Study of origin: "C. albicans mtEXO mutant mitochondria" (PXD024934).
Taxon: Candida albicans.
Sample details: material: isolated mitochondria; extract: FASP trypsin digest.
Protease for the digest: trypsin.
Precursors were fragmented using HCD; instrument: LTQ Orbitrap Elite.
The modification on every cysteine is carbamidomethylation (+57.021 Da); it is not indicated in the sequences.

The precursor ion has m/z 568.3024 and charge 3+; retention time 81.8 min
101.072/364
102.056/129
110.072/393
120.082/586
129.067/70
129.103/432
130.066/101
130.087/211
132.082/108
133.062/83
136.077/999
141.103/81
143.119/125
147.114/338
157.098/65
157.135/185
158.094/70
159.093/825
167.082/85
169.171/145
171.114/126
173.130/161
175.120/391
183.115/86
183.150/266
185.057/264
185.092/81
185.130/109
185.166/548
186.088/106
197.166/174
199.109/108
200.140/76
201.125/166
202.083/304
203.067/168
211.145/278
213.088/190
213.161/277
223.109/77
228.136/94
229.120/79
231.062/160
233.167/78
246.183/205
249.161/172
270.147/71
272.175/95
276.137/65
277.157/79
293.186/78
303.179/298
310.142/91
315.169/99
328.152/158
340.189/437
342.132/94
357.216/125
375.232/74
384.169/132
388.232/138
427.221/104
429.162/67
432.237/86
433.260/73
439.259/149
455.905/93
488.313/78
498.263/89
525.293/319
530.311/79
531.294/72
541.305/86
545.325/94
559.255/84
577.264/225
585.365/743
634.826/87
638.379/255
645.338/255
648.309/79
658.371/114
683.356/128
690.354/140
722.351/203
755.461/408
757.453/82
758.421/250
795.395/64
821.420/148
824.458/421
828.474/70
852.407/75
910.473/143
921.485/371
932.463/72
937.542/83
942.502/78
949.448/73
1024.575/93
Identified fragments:
y1: 147.11
y2: 246.18
y3: 375.23
y4: 488.31
y5: 585.37
y5++: 293.19
y7: 828.47
y8: 942.50
b2: 276.14
b5: 577.26
b6: 690.35
b9: 932.46
y1-H2O: 129.10
y1-NH3: 130.09
y3-H2O: 357.22
y9-H2O++: 498.26
b5-H2O: 559.26
E immonium: 102.06
W immonium: 159.09
Peptide: M(+15.99)KETAIANGWPLEVK
Reliability: very strong, 99%
Chemical formula: C76H123N19O23S; Monoisotopic mass: 1701.8760 Da; Share of listed intensity explained: 22%; Protein: Aconitate hydratase, mitochondrial (ACO1, P82611); Organism: Candida albicans